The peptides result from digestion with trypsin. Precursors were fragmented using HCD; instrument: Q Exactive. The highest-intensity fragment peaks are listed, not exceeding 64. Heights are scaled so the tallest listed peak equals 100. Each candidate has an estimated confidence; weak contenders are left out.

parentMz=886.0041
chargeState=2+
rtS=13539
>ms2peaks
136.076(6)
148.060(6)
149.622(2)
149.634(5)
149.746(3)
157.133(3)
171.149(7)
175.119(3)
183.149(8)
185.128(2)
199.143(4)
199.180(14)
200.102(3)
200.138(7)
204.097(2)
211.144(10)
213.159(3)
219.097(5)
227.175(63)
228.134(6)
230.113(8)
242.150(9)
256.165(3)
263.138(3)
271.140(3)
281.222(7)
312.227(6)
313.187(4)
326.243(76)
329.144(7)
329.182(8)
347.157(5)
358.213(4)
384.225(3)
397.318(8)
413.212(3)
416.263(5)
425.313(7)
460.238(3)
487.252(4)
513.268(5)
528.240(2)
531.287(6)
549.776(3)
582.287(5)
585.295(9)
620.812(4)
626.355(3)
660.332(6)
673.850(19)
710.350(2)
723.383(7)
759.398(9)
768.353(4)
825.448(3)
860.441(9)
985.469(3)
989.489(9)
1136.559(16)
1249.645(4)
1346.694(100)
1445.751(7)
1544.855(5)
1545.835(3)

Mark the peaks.
175.119 -> y1 | 416.263 -> y3 | 531.287 -> y4 | 660.332 -> y5 | 759.398 -> y6 | 860.441 -> y7 | 989.489 -> y8 | 1136.559 -> y9 | 1249.645 -> y10 | 1346.694 -> y11 | 673.850 -> y11++ | 1445.751 -> y12 | 723.383 -> y12++ | 227.175 -> b2 | 326.243 -> b3 | 425.313 -> b4 | 199.180 -> a2 | 397.318 -> a4 | 171.149 -> int VV-CO | 183.149 -> int PL-CO | 199.143 -> int VV | 211.144 -> int PL | 213.159 -> int LV | 242.150 -> int LQ | 312.227 -> int LVV | 358.213 -> int PLF | 487.252 -> int PLFE

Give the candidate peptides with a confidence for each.
LLVVPLFETVEDLQR, probability 0.99